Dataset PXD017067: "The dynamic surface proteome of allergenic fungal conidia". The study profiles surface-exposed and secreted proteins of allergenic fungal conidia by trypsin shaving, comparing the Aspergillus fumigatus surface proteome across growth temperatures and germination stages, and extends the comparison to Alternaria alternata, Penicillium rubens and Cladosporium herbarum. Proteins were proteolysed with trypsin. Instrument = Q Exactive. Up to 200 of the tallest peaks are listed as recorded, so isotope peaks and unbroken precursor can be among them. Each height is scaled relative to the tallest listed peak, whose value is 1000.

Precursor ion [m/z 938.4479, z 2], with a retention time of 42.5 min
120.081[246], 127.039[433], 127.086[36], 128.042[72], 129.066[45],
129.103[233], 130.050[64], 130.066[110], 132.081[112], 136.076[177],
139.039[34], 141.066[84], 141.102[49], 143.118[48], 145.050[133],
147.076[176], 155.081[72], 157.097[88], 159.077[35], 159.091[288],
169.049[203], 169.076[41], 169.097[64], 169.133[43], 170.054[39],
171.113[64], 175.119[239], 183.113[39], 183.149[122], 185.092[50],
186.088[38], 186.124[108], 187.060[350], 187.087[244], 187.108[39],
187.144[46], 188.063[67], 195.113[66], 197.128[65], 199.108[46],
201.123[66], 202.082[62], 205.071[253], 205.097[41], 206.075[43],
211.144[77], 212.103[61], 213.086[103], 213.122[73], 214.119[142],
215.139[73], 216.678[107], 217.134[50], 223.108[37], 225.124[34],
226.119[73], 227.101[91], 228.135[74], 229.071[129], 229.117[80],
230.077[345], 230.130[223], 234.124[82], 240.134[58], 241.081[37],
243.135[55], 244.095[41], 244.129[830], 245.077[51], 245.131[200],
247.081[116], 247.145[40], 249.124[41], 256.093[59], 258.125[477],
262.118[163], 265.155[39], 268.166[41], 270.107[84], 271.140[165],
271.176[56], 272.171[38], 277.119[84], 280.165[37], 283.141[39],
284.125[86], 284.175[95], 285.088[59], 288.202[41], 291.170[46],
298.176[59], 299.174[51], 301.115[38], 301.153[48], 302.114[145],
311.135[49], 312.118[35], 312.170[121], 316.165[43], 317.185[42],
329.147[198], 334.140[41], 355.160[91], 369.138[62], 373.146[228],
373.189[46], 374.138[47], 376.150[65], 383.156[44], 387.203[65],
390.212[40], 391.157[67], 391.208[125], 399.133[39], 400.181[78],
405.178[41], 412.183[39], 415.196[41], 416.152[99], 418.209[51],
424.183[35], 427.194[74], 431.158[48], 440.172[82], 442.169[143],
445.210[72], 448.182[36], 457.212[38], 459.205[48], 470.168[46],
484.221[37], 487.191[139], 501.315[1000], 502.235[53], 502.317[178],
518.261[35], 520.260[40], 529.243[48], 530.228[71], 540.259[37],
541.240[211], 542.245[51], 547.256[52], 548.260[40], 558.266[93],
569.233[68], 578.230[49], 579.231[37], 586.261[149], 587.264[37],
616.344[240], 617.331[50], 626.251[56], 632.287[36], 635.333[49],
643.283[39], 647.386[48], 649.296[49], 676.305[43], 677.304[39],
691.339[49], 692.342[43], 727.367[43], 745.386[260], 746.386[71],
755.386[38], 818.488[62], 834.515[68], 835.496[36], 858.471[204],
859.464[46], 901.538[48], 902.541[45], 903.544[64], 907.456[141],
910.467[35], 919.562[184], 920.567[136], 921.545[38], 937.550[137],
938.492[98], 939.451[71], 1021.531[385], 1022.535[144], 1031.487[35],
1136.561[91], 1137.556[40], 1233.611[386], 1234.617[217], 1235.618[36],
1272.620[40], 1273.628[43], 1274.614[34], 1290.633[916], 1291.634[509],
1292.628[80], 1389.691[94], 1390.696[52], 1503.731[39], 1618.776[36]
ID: AWDNVGPDYIEDGGVIR, 99%
Modified residues: none
Formula: C83H122N22O28
Mass error: +0.7 ppm
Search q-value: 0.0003
Neutral mass: 1874.881 Da
Stretches of unproven order: A1-W2, G13-V15
Matched peaks:
* 501.32 = y5
* 1290.63 = y12
* 1291.63 = y12 M+1
* 258.13 = b2
* 1233.61 = y11
* 1021.53 = y9
* 230.08 = internal DGG
* 159.09 = imm(W)
* 745.39 = y7
* 616.34 = y6
* 175.12 = y1
* 373.15 = b3
* 230.13 = a2
* 1234.62 = y11 M+1
* 858.47 = y8
* 329.15 = internal DNV
* 502.32 = y5 M+1
* 136.08 = imm(Y)
* 271.14 = internal NVG
* 586.26 = b5
* 1022.54 = y9 M+1
* 214.12 = internal GGV
* 487.19 = b4
* 1389.69 = y13
* 558.27 = a5
* 1136.56 = y10
* 270.11 = internal GPD
* 1292.63 = y12 M+2
* 746.39 = y7 M+1
* 569.23 = b5-NH3
* 376.15 = internal PDY
* 271.18 = y2-NH3
* 626.25 = b6-NH3
* 1390.70 = y13 M+1
* 470.17 = b4-NH3
* 1273.63 = y12-H2O M+1
* 727.37 = y7-H2O
* 288.20 = y2
* 1272.62 = y12-H2O
* 1137.56 = y10 M+1
* 1503.73 = y14
* 643.28 = b6
* 587.26 = b5 M+1
* 1618.78 = y15
* 1235.62 = y11 M+2